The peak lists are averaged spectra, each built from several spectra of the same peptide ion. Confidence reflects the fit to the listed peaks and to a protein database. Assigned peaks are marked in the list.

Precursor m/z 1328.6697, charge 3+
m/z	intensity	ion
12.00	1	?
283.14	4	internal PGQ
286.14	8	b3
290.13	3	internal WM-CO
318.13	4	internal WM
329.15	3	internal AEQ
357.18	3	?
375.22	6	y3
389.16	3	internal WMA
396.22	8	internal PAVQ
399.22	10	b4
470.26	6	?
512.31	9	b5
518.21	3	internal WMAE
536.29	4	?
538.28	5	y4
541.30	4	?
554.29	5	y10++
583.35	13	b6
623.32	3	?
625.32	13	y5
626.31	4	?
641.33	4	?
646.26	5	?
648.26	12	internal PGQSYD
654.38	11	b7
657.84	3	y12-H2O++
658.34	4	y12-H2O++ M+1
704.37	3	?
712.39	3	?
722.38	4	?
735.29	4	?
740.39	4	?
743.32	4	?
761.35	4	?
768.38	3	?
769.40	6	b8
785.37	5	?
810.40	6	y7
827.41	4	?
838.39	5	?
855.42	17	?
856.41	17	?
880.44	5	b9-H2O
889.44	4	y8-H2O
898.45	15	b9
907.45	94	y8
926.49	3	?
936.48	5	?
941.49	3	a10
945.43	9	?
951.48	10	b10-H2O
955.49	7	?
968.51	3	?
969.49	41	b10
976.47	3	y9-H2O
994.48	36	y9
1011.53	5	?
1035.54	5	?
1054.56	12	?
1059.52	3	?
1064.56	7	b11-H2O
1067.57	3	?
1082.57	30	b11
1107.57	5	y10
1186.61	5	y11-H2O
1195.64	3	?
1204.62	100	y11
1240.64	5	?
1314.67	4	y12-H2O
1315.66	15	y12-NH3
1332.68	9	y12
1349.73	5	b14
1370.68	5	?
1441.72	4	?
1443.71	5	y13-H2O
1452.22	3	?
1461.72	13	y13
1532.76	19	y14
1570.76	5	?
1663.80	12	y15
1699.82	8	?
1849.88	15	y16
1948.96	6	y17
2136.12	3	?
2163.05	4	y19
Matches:
#1 GDLLLAADEALPAVQSASVDVVWMAEQPLSPGQSYDIK: near certain, 99%
Modified residues: none | Formula: C177H279N43O59S | Share of listed intensity explained: 75% | Protein's organism: Escherichia coli | Order not fixed by the main ion series: G1-L3, P12-V14, Q15-V19, D20-V21, G32-Q33, D36-K38

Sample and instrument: Species of origin: Escherichia coli. Fragmentation technique: HCD.